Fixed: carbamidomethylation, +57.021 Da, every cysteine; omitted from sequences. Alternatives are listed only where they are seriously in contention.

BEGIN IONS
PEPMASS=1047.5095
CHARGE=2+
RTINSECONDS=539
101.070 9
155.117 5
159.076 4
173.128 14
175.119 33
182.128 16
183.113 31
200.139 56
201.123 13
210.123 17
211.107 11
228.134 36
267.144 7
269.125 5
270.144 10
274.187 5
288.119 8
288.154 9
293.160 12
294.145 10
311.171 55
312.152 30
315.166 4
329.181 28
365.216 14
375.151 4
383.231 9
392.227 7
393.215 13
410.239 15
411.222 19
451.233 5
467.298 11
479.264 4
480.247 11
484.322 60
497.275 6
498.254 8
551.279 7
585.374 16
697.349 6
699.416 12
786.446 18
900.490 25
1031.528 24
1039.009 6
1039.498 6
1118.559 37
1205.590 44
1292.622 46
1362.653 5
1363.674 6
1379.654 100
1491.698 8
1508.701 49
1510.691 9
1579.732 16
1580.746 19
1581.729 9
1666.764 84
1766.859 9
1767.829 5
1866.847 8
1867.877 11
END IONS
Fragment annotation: y1 +R = 175.119; y2 +V = 274.187; y4 +PL = 484.322; y5 +T = 585.374; y6 +N = 699.416; y7 +S = 786.446; y8 +N = 900.490; y9 +M = 1031.528; y10 +S = 1118.559; y11 +S = 1205.590; y12 +S = 1292.622; y13 +S = 1379.654; y14 +E = 1508.701; y15 +A = 1579.732; y16 +S = 1666.764; b2 +QV = 228.134; b3 +T = 329.181; y4-NH3 = 467.298; b2-H2O = 210.123; b2-NH3 = 211.107; b3-H2O = 311.171; b3-NH3 = 312.152; b4-H2O = 410.239; b4-NH3 = 411.222; b5-H2O = 497.275; b5-NH3 = 498.254; b7-H2O = 697.349; a1 = 101.070; a2 = 200.139; int(SA) = 159.076; int(VT-CO) = 173.128; int(VT-H2O) = 183.113; int(VT) = 201.123; int(TVS-H2O) = 270.144; int(SAE) = 288.119; int(TVS) = 288.154; int(SAES) = 375.151; y15 13C = 1580.746
Shortlist:
* QVTVSAESSSSMNSNTPLVR [very high, 99%]
Elemental formula: C84H144N26O34S
Calculated mass: 2093.0059 Da
Error: -0.7 ppm
Bond coverage: 17 of 19
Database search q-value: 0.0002
Measured neutral mass: 2093.004 Da

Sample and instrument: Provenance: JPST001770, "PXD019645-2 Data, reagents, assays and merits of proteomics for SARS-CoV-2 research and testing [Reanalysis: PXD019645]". Enzyme used for proteolysis: trypsin. Instrument = Orbitrap Fusion Lumos.